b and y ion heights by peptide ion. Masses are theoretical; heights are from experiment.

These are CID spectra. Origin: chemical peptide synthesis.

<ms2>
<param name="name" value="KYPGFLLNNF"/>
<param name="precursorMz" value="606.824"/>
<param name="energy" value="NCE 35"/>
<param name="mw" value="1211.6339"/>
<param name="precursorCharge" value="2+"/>
<mz_values>921.48 819.48 292.17 593.31 524.28 706.39 394.17 620.34 507.26 933.52 280.13 1047.56 824.43 446.24 767.41 467.26 389.22</mz_values>
<intensity_values>1000 370 360 360 260 220 180 180 170 170 80 80 40 30 30 20 10</intensity_values>
<assignment>"y8" "b7" "b2" "b5" "b9++" "b6" "y3" "y5" "y4" "b8" "y2" "b9" "y7" "b4" "y6" "b8++" "b3"</assignment>
</ms2>

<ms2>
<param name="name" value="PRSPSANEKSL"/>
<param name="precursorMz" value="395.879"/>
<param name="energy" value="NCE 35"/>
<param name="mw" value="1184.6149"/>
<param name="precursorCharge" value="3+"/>
<mz_values>590.31 263.14 298.66 476.27 527.77 295.66 347.23 484.25 355.68 525.28 596.32 331.18 374.70 661.35 254.16 219.13 420.20 466.74 544.79 132.10 341.19 423.22 839.40</mz_values>
<intensity_values>1000 667 625 625 625 542 542 542 500 500 458 417 292 292 250 208 208 125 125 83 83 42 42</intensity_values>
<assignment>"y5" "b5++" "b6++" "y4" "b10++" "y5++" "y3" "b9++" "b7++" "b5" "b6" "y6++" "y7++" "y6" "b2" "y2" "b8++" "y9++" "y10++" "y1" "b3" "y8++" "b8"</assignment>
</ms2>

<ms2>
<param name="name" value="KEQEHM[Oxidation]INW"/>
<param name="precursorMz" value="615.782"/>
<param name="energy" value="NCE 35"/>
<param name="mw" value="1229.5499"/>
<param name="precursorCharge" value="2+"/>
<mz_values>513.74 912.42 652.30 319.14 799.34 456.72 515.25 716.32 579.26 400.17 1026.47 432.22 1102.46 205.10 258.14 386.20 487.21 551.73 845.36 973.42</mz_values>
<intensity_values>1000 330 190 180 110 100 100 100 70 50 50 40 40 20 20 20 20 20 20 20</intensity_values>
<assignment>"b8++" "b7" "b5" "y2" "b6" "b7++" "b4" "y5" "y4" "b6++" "b8" "y3" "y8" "y1" "b2" "b3" "y7++" "y8++" "y6" "y7"</assignment>
</ms2>

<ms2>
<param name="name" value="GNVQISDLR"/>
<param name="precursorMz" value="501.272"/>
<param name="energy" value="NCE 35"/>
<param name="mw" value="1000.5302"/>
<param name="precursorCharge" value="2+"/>
<mz_values>490.26 731.40 603.35 415.74 271.14 288.20 512.28 714.34 403.23 399.20 830.47 172.07 599.31 827.43 175.12 472.76 366.21</mz_values>
<intensity_values>1000 750 700 430 310 290 250 230 200 170 160 150 130 80 60 60 50</intensity_values>
<assignment>"y4" "y6" "y5" "y7++" "b3" "y2" "b5" "b7" "y3" "b4" "y7" "b2" "b6" "b8" "y1" "y8++" "y6++"</assignment>
</ms2>

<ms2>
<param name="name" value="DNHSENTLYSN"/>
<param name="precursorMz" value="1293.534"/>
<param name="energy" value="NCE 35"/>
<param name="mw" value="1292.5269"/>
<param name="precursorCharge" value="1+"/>
<mz_values>1074.45 1161.48 911.39 1064.46 1178.51 798.30 697.25 583.21 927.41 454.17 840.37</mz_values>
<intensity_values>1000 550 510 220 220 150 90 70 40 20 20</intensity_values>
<assignment>"b9" "b10" "b8" "y9" "y10" "b7" "b6" "b5" "y8" "b4" "y7"</assignment>
</ms2>

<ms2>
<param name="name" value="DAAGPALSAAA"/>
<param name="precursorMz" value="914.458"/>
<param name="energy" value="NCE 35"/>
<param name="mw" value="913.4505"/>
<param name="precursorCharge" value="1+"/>
<mz_values>825.41 754.37 596.30 657.36 683.34 728.39 600.34 483.22</mz_values>
<intensity_values>1000 410 230 180 150 130 80 30</intensity_values>
<assignment>"b10" "b9" "b7" "y8" "b8" "y9" "y7" "b6"</assignment>
</ms2>

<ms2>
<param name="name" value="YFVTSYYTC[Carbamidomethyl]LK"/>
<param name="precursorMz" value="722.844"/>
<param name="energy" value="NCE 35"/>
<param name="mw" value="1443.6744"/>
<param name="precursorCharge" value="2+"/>
<mz_values>1035.48 1134.55 934.43 311.14 847.40 684.34 521.28 410.21 511.26 598.29 761.35 924.41 420.23 567.78 1298.58 1025.46 641.31 1281.62 467.72 518.24 1185.49</mz_values>
<intensity_values>1000 760 510 390 370 310 220 160 120 110 100 100 90 80 80 70 40 30 20 20 20</intensity_values>
<assignment>"y8" "y9" "y7" "b2" "y6" "y5" "y4" "b3" "b4" "b5" "b6" "b7" "y3" "y9++" "b10" "b8" "y10++" "y10" "y7++" "y8++" "b9"</assignment>
</ms2>

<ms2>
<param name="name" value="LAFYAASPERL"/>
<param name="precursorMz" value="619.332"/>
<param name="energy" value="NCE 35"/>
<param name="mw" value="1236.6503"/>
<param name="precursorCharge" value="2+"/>
<mz_values>553.79 601.33 514.30 672.37 743.40 566.30 637.33 527.27 906.47 724.37 332.20 453.74 495.26 1053.54 562.79 288.20 950.46 417.25 185.13 1106.56 1124.57</mz_values>
<intensity_values>1000 970 960 900 640 430 420 340 310 290 160 150 140 140 100 70 40 30 20 20 20</intensity_values>
<assignment>"b10++" "y5" "y4" "y6" "y7" "b5" "b6" "y9++" "y8" "b7" "b3" "y8++" "b4" "y9" "y10++" "y2" "b9" "y3" "b2" "b10" "y10"</assignment>
</ms2>

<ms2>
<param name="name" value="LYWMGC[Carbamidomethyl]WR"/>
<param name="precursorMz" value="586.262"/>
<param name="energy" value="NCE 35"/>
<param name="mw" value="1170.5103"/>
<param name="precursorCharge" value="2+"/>
<mz_values>895.37 578.25 448.19 709.29 463.23 277.15 529.72 521.23 594.27 361.20 651.30 811.33 997.41 1058.43 355.15</mz_values>
<intensity_values>1000 660 480 420 390 230 90 70 70 40 40 40 30 20 10</intensity_values>
<assignment>"y6" "y4" "y6++" "y5" "b3" "b2" "y7++" "y3" "b4" "y2" "b5" "b6" "b7" "y7" "y5++"</assignment>
</ms2>

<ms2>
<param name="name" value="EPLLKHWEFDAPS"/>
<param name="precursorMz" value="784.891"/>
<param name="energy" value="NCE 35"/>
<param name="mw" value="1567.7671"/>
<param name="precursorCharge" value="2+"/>
<mz_values>683.84 1366.68 720.37 718.42 671.84 732.37 1295.64 274.14 1033.55 851.36 648.32 1116.51 988.42 453.27 536.24 665.28 1180.61 904.50 1229.59 581.37 494.71 517.28 389.17 452.76 558.76</mz_values>
<intensity_values>1000 828 776 500 466 448 328 259 241 224 207 190 155 138 138 138 121 103 86 69 34 34 17 17 17</intensity_values>
<assignment>"b11++" "b11" "y12++" "b6" "y11++" "b12++" "b10" "y3" "b8" "y7" "b10++" "y9" "y8" "b4" "y5" "y6" "b9" "b7" "y10" "b5" "y8++" "b8++" "y4" "b7++" "y9++"</assignment>
</ms2>

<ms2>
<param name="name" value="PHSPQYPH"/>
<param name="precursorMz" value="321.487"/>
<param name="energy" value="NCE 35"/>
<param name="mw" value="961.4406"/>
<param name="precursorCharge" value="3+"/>
<mz_values>274.13 416.19 156.08 235.12 253.13 355.67 547.26 364.67 210.11 208.60 419.20 544.25 321.16 433.20 404.19</mz_values>
<intensity_values>1000 780 420 400 260 130 110 80 60 50 30 30 20 20 10</intensity_values>
<assignment>"b5++" "y3" "y1" "b2" "y2" "b6++" "b5" "y6++" "b4++" "y3++" "b4" "y4" "y5++" "y7++" "b7++"</assignment>
</ms2>

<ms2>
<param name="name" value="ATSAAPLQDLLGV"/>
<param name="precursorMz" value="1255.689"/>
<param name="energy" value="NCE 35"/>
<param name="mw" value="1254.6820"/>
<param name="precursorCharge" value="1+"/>
<mz_values>854.50 1081.59 1138.61 925.54 968.50 1083.60 855.42 996.57 740.39 612.34 644.36 499.25 1184.65</mz_values>
<intensity_values>1000 890 460 330 300 150 140 80 50 30 30 20 10</intensity_values>
<assignment>"y8" "b11" "b12" "y9" "b10" "y11" "b9" "y10" "b8" "b7" "y6" "b6" "y12"</assignment>
</ms2>